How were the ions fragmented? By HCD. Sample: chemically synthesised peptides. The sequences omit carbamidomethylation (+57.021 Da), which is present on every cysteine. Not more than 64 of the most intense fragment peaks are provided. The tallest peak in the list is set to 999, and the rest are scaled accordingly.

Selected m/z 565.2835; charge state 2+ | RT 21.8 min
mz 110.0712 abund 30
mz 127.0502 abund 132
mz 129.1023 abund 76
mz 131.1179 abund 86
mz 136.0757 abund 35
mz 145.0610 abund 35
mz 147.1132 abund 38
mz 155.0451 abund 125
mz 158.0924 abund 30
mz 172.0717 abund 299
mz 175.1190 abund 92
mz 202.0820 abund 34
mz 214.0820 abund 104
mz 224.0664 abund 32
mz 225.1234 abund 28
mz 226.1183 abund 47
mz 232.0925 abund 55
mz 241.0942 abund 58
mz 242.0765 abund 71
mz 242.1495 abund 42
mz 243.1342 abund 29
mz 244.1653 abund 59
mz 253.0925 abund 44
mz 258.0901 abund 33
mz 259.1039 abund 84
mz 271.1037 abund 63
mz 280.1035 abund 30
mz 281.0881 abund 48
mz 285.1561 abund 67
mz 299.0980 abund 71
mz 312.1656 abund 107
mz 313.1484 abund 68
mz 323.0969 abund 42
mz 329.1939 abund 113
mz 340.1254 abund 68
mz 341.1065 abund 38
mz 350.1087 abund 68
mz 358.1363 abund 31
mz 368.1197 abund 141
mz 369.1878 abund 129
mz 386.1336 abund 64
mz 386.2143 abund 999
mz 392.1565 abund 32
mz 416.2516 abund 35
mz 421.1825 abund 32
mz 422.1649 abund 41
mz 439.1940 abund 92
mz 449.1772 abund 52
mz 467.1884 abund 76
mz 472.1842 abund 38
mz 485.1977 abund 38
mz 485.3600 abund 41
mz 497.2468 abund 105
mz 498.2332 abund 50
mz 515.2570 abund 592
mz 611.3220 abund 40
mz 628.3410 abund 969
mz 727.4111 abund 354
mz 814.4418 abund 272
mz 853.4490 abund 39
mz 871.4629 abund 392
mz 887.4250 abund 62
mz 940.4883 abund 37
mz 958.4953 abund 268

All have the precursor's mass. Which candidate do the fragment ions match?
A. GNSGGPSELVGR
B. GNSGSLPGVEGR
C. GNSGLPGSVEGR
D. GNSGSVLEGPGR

The peptide is GNSGSVLEGPGR (D). In terms of matched b and y ions, the counts are 6 for A, 7 for B, 6 for C and 11 for D.

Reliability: near certain, 99%
Annotation:
175.1190 y1+
329.1939 y3+
386.2143 y4+
515.2570 y5+
628.3410 y6+
727.4111 y7+
814.4418 y8+
871.4629 y9+
958.4953 y10+
172.0717 b2+
259.1039 b3+
158.0924 y1-NH3+
312.1656 y3-NH3+
369.1878 y4-NH3+
497.2468 y5-H2O+
498.2332 y5-NH3+
853.4490 y9-H2O+
940.4883 y10-H2O+
155.0451 b2-NH3+
241.0942 b3-H2O+
242.0765 b3-NH3+
299.0980 b4-NH3+
386.1336 b5-NH3+
485.1977 b6-NH3+
127.0502 internal-SG-H2O
145.0610 internal-SG
202.0820 internal-NS
214.0820 internal-SGS-H2O
225.1234 internal-LE-H2O
232.0925 internal-SGS
243.1342 internal-LE